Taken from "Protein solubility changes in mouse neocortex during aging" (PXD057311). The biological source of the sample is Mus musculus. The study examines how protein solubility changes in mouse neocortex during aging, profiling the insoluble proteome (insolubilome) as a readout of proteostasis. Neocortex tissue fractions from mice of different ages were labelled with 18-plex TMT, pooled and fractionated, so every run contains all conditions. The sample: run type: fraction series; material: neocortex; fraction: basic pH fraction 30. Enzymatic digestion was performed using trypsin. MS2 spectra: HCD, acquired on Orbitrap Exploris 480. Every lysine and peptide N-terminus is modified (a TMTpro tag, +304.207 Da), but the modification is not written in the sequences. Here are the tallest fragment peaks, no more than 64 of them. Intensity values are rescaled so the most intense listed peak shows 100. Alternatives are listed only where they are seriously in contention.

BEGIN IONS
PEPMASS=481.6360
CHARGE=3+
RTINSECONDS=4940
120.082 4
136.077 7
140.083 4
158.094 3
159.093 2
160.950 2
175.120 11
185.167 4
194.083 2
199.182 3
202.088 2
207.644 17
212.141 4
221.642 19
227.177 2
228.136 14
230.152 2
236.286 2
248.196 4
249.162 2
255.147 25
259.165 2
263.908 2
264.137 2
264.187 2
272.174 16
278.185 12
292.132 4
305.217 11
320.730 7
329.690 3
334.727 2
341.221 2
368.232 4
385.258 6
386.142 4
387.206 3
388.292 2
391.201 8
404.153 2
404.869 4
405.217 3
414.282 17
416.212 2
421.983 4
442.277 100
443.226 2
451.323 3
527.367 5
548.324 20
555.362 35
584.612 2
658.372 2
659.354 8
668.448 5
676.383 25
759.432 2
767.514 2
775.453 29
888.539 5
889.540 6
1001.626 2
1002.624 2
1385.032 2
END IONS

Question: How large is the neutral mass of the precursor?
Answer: It is 1441.886 Da, since (m/z − 1.00728) × 3 gives that value.

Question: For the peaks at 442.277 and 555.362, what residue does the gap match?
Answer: Peak-to-peak difference 113.085; matches leucine or isoleucine (L/I), residue mass 113.084.

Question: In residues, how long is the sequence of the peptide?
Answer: Length: 9 residues.

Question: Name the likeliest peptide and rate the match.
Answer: HLIVQYLPR (prob. 99%)

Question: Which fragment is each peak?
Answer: 136.077 -> Imm-Y, 158.094 -> y1-NH3, 175.120 -> y1, 199.182 -> int. LI-CO, 221.642 -> b1++, 227.177 -> int. LI, 228.136 -> int. VQ, 255.147 -> y2-NH3, 264.137 -> int. QY-CO, 272.174 -> y2, 278.185 -> b2++, 292.132 -> int. QY, 305.217 -> tag ion, 334.727 -> b3++, 341.221 -> int. IVQ, 368.232 -> y3-NH3, 385.258 -> y3, 391.201 -> int. VQY, 405.217 -> int. QYL, 414.282 -> a1, 442.277 -> b1, 527.367 -> a2, 548.324 -> y4, 555.362 -> b2, 659.354 -> y5-NH3, 668.448 -> b3, 676.383 -> y5, 767.514 -> b4, 775.453 -> y6, 888.539 -> y7, 1001.626 -> y8, 1002.624 -> y8 iso1

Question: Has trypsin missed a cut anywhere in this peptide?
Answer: No site was missed.

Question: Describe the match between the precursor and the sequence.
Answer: The calculated value is m/z 481.6316, and the resulting error is +9.1 ppm.